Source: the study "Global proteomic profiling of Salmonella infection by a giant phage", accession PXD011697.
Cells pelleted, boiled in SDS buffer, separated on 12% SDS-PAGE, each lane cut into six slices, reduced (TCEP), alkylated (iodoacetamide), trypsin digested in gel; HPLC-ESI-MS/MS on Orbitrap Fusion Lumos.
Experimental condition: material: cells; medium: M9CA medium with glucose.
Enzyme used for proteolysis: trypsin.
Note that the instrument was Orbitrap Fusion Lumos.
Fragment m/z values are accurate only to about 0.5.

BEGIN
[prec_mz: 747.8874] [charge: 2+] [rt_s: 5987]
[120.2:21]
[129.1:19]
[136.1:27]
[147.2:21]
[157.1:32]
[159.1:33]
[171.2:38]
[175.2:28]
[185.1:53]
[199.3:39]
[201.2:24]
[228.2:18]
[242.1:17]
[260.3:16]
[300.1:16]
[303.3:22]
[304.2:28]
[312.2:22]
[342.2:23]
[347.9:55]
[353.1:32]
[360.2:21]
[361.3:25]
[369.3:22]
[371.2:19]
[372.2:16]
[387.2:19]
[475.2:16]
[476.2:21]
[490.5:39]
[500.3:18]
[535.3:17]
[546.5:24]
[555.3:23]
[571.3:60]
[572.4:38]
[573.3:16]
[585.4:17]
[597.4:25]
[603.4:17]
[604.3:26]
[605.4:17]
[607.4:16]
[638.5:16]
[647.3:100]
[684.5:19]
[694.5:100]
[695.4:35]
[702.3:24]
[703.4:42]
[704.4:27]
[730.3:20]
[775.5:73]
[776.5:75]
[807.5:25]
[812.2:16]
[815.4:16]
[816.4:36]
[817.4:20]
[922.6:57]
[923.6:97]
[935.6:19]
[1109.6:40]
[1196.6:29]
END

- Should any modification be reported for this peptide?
  None.

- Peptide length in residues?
  A total of 13 residues.

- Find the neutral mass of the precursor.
  Result 1493.760 Da; calc: (m/z − 1.00728) × 2.

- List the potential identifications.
  1. SDPSWFGFPITLK [firm, 99%]

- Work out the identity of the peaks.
  120.2 [imm. F], 129.1 [y1-H2O], 147.2 [y1], 159.1 [imm. W], 175.2 [a2], 185.1 [b2-H2O], 242.1 [y2-H2O], 260.3 [y2], 300.1 [b3], 361.3 [y3], 369.3 [b4-H2O], 387.2 [b4], 555.3 [b5-H2O], 571.3 [y5], 647.3 [y11++], 702.3 [b6-H2O], 775.5 [y7], 922.6 [y8]

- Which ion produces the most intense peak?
  Ion: y11++. m/z: 647.3. Corresponds to the last 11 residues (PSWFGFPITLK), charge 2+.

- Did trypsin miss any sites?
  The peptide contains none.

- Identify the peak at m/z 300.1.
  m/z: 300.1 | Ion: b3 | Description: the first 3 residues (SDP), charge 1+